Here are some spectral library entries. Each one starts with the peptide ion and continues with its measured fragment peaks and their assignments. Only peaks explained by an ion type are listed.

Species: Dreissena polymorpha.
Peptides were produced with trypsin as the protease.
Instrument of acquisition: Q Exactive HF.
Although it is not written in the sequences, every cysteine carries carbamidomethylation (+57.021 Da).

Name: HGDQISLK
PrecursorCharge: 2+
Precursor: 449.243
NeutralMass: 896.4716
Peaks
- [84.0449,5] = immonium Q-NH3
- [84.0813,37] = immonium K-NH3
- [86.0969,50] = immonium L/I
- [110.0716,100] = immonium H
- [129.1022,44] = y1-H2O
- [130.0864,29] = y1-NH3
- [147.1125,34] = y1
- [195.0878,11] = b2
- [260.1978,4] = y2
- [310.1143,10] = b3
- [319.6476,7] = b6^2
- [347.2266,8] = y3
- [438.1764,22] = b4
- [551.2554,13] = b5
- [620.2750,5] = b6-H2O
- [638.2884,12] = b6
END
How sure: 99%